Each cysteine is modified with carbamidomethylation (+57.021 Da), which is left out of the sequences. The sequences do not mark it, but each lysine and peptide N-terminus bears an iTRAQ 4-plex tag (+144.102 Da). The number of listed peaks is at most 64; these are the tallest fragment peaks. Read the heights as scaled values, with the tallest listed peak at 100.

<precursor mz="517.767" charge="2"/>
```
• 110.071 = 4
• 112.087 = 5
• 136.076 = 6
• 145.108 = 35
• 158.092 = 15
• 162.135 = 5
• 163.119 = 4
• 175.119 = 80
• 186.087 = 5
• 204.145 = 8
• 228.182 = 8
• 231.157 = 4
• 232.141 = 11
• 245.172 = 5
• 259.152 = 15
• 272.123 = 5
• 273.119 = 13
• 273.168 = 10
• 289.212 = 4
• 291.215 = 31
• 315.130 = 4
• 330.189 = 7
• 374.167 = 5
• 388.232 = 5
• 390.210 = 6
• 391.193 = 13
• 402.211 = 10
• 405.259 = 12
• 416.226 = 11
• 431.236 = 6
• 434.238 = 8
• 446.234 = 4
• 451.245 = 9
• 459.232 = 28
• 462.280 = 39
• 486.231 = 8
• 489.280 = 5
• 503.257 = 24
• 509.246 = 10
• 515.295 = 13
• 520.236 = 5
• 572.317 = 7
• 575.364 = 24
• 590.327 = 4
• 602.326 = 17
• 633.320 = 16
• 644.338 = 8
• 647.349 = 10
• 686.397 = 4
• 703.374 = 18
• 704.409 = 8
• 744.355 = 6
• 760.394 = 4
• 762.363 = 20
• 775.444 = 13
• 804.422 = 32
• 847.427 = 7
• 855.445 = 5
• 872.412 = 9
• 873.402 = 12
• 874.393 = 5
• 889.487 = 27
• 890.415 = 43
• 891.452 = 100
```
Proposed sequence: QELESER
Estimated probability: 99%
Modified residues: only the fixed ones
Backbone bonds with an ion: 5 of 6
Protein match: Dynein axonemal heavy chain 8 (Dnah8, Q91XQ0)
Residues: 3843-3849
Residues whose order the peaks leave open: S5-E6
Fragment annotation: 175.119 y1+ | 145.108 cleaved tag | 762.363 y6+ | 633.320 y5+ | 158.092 y1-NH3+ | 515.295 b3+ | 391.193 y3+ | 402.211 b2+ | 273.168 b1+ | 644.338 b4+ | 744.355 y6-H2O+ | 245.172 a1+ | 520.236 y4+ | 112.087 Imm-R-NH3 | 374.167 y3-NH3+

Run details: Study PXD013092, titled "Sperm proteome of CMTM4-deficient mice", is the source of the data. Source organism: Mus musculus. Sample details: material: sperm; itraq mix: Cmtm4 knockout and wild type. Digestion was done with trypsin. The data come from Q Exactive.